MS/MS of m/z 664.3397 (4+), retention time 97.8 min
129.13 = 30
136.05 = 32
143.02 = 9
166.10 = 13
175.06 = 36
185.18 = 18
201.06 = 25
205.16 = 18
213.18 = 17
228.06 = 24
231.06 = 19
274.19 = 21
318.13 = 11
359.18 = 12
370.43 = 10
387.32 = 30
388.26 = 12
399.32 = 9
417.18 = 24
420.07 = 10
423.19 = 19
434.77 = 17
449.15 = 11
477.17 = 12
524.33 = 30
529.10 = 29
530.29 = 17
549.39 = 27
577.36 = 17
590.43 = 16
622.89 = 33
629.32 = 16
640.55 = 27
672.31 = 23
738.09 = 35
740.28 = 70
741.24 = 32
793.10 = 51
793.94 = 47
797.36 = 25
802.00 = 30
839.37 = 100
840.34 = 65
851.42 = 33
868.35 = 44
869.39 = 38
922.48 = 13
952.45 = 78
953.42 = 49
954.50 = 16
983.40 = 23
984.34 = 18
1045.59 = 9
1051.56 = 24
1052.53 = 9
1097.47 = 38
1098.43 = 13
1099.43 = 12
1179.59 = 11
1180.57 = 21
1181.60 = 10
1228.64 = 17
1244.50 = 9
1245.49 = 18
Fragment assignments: y1 +R = 175.06, y2 +V = 274.19, y3 +L = 387.32, y4 +H = 524.33, y6 +SW = 797.36, y6++ = 399.32, y7 +A = 868.35, y7++ = 434.77, y8 +D = 983.40, y9 +N = 1097.47, y9++ = 549.39, y10 +M[Oxidation] = 1244.50, y10++ = 622.89, y11++ +V = 672.31, y12++ +M = 738.09, y13++ +Q = 802.00, y14++ +V = 851.42, b3 +KFF = 423.19, b5 +PG = 577.36, b6 +Y = 740.28, b7 +V = 839.37, b7++ = 420.07, b8 +L = 952.45, b8++ = 477.17, b9 +V = 1051.56, b10 +Q = 1179.59, b10++ = 590.43, y20-H2O++ = 1180.57, imm(Y) = 136.05, b6 M+1 = 741.24, b7 M+1 = 840.34, b8 M+1 = 953.42, y8 M+1 = 984.34, b9 M+1 = 1052.53, y9 M+1 = 1098.43
Proposed peptide: KFFPGYVLVQMVM[Oxidation]NDASWHLVR selected as M+1
Reliability: 0.90
Modified residues: oxidation on M13 | Calculated mass: 2652.3345 Da | Share of listed intensity explained: 65% | Cleavages seen: 17 of 21 | Precursor neutral mass: 2653.330 Da (M+1 peak)

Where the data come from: Protein cleavage by trypsin. Mass spectrometer: Orbitrap Fusion. Fragmentation method: HCD. The fragment scans are low resolution (about ±0.5 m/z).